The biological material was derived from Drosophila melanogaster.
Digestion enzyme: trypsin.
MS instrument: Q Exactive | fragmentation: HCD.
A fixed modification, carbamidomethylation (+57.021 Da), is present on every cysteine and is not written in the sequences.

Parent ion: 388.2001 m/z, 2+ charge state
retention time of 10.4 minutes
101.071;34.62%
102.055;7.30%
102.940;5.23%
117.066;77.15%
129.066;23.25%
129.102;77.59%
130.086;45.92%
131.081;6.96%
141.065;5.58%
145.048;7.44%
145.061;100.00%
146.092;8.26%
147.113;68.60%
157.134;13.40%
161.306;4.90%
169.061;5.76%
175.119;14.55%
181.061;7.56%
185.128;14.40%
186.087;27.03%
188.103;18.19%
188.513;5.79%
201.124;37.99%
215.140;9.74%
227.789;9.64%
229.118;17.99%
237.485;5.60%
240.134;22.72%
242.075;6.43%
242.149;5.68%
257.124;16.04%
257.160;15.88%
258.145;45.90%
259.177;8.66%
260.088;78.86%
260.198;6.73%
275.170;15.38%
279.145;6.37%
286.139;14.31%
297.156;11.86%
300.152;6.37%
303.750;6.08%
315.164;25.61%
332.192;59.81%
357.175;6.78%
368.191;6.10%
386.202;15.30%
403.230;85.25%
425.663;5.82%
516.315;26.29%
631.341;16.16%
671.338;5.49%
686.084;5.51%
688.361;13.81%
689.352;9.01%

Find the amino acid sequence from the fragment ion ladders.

The 2+ precursor ion, m/z 388.2001, has neutral mass 774.386 Da.

y series | from C-terminus | start H2O + H+ (19.018):
y1 147.113: +128.095 = K
y2 275.170: +128.057 = Q
y3 332.192: +57.022 = G
y4 403.230: +71.038 = A
y5 516.315: +113.085 = L/I
y6 631.341: +115.026 = D
y7 688.361: +57.020 = G
Remainder from the last y ion to MH+: 87.03 = S

b ions, from the N-terminus, starting at a proton (1.007):
b2 145.061: +144.054 = a gap consistent with G + S
b3 260.088: +115.027 = D

The spectrum matches SGDLAGQK, whose calculated mass is 774.387 Da. The mass differences alone cannot distinguish L from I.

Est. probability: 99%
Peak annotations: y1 at 147.113, y2 at 275.170, y3 at 332.192, y4 at 403.230, y5 at 516.315, y6 at 631.341, y7 at 688.361, b2 at 145.061, b3 at 260.088, y1-H2O at 129.102, y1-NH3 at 130.086, y2-H2O at 257.160, y2-NH3 at 258.145, y3-NH3 at 315.164, y4-NH3 at 386.202, y7-NH3 at 671.338, b3-H2O at 242.075, a2 at 117.066, int(AG) at 129.066, int(LA-CO) at 157.134, int(LA) at 185.128, int(GQ) at 186.087, int(DL-CO) at 201.124, int(DL) at 229.118, int(LAG) at 242.149, int(AGQ) at 257.124, int(GDL) at 286.139, int(GDLA) at 357.175, imm Q at 101.071